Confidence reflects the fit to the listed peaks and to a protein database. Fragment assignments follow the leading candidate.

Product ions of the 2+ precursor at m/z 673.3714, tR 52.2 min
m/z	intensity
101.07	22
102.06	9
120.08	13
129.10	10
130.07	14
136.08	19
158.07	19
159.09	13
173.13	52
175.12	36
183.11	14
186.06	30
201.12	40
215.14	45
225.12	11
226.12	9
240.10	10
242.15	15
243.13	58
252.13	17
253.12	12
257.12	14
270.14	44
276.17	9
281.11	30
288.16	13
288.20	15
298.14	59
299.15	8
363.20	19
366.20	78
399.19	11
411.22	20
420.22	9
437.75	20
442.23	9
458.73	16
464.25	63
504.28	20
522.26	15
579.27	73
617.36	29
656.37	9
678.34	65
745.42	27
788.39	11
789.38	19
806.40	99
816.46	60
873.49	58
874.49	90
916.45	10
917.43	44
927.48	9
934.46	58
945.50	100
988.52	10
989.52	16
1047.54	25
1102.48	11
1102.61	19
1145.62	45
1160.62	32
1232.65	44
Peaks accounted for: 175.12 y1, 288.20 y2, 504.28 y4, 617.36 y5, 745.42 y6, 816.46 y7, 945.50 y8, 1145.62 y10, 1232.65 y11, 201.12 b2, 288.16 b3, 927.48 y8-H2O, 464.25 y8-H2O 2+, 183.11 b2-H2O, 270.14 b3-H2O, 173.13 a2, 442.23 internal-IEAQ, 101.07 immonium Q, 102.06 immonium E
Possible sequences:
1) ISSIEAQLSELR [very strong, 99%]
Formula: C57H100N16O21; Precursor error: +2.5 ppm; Intensity explained: 34%; Backbone bonds with an ion: 10 of 11; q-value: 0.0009; From protein: Keratin, type I cytoskeletal 13 (KRT13, P13646); Residues: 367-378; Protein's organism: Homo sapiens; Measured neutral mass: 1344.728 Da; Cleavage: one end was not made by the enzyme; Residues the ladder does not order: S9-E10

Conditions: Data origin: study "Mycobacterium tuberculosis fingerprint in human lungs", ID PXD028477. The study covers Homo sapiens and Mycobacterium tuberculosis H37Rv. Sample conditions: material: exhaled breath condensate; extract: total protein, trypsin digest. The proteins underwent trypsin digestion. Spectra from Q Exactive HF-X.